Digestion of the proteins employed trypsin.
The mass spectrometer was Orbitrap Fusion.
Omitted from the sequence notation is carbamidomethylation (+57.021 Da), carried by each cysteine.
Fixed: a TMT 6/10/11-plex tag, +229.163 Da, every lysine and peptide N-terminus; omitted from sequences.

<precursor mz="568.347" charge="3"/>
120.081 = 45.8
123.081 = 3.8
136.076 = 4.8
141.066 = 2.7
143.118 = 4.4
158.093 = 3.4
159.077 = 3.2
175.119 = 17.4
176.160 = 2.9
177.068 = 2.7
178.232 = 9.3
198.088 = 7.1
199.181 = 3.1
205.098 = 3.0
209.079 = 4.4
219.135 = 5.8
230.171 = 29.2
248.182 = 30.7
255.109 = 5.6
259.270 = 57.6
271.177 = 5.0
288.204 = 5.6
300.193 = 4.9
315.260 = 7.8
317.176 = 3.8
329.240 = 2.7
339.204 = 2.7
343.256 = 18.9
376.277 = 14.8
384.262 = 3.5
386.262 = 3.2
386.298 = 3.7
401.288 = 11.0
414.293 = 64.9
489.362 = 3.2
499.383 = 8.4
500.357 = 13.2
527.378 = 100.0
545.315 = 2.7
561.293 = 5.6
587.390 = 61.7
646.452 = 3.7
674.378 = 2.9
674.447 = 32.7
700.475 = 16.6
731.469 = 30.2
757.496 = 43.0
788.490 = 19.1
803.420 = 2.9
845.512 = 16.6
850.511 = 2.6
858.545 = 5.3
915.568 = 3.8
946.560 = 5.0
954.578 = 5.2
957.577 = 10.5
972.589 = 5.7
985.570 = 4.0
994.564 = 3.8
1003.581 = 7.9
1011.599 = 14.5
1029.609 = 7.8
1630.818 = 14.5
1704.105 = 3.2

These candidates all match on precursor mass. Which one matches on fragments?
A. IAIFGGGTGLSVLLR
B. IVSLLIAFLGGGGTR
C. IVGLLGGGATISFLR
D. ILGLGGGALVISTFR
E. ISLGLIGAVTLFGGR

Answer A: IAIFGGGTGLSVLLR. Matched b and y ions per candidate: 20 for A, 2 for B, 3 for C, 2 for D and 2 for E.

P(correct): 90%
Identified fragments:
175.119,y(1)
288.204,y(2)
401.288,y(3)
500.357,y(4)
587.390,y(5)
700.475,y(6)
757.496,y(7)
858.545,y(8)
915.568,y(9)
972.589,y(10)
1029.609,y(11)
343.256,b(1)
414.293,b(2)
527.378,b(3)
674.447,b(4)
731.469,b(5)
788.490,b(6)
845.512,b(7)
946.560,b(8)
1003.581,b(9)
158.093,y(1)-NH3
271.177,y(2)-NH3
384.262,y(3)-NH3
954.578,y(10)-H2O
1011.599,y(11)-H2O
985.570,b(9)-H2O
315.260,a(1)
386.298,a(2)
499.383,a(3)
646.452,a(4)
141.066,internal-GT-H2O
159.077,internal-GT
205.098,internal-FG
300.193,internal-LSV
120.081,imm. F
230.171,cleaved tag